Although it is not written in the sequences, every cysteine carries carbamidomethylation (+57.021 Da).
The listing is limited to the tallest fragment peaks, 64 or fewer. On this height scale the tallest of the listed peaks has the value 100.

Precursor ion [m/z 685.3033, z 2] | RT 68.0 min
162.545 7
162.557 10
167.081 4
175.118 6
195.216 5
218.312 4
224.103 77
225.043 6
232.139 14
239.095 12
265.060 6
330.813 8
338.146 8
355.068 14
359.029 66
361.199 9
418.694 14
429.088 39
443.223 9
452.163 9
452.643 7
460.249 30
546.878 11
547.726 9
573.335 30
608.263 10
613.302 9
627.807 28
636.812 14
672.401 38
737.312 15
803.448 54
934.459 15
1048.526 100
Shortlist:
1. S(ph)PGNMMVINQAK | 0.99
Modified residues: phosphorylation on S1
Theoretical neutral mass: 1368.5931 Da
Mass error: -0.8 ppm
Backbone bonds with an ion: 6 of 11
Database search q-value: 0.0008
Source protein: SAFB-like transcription modulator isoform X1 (sltm, A0A6P6PPU9)
Order not fixed by the main ion series: S1-P2, N4-M5, N9-K12
Peaks accounted for: 167.081 (b2-H3PO4+), 224.103 (b3-H3PO4+), 265.060 (b2+), 338.146 (b4-H3PO4+), 443.223 (y4-NH3+), 460.249 (y4+), 573.335 (y5+), 672.401 (y6+), 803.448 (y7+), 1048.526 (y9+)

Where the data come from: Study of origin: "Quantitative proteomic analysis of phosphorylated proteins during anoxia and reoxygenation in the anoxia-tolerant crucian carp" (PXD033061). The biological material was derived from Carassius carassius. Sample details: material: brain; extract: phosphopeptides (TiO2 enrichment). Digested with trypsin. The instrument was Q Exactive.